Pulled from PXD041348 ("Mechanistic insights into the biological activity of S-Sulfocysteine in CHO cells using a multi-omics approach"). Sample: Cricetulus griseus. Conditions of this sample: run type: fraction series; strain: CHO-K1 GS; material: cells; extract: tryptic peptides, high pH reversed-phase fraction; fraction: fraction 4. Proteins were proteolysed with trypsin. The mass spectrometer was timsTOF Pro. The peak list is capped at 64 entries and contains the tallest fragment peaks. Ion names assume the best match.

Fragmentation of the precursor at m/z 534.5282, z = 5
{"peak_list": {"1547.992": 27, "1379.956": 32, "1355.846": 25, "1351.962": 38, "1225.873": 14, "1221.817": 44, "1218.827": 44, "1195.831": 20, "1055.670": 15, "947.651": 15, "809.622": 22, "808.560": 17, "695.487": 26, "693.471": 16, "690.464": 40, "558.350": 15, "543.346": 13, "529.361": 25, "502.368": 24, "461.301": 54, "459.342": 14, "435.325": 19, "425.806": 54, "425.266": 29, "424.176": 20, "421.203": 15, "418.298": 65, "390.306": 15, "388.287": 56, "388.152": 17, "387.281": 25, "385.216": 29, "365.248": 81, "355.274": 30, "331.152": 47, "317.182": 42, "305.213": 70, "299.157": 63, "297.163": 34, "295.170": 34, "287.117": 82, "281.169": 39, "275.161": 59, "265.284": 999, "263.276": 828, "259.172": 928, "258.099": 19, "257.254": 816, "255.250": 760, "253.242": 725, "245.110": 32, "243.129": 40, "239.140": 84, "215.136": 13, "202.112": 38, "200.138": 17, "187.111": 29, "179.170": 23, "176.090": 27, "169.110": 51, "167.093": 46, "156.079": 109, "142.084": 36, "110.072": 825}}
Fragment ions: immonium H 110.072 | y2+ 287.117 | cleaved tag 305.213 | a1+ 390.306 | b1+ 418.298 | y3+ 424.176 | b2++ 425.806 | b3+ 947.651 | a4+ 1351.962 | b4+ 1379.956
Top hit: [TMTpro]-LK[TMTpro]PK[TMTpro]PIDVQVITHHM
Conf.: 60%
Next best: none of these, probability 40%
Observed mass: 2667.605 Da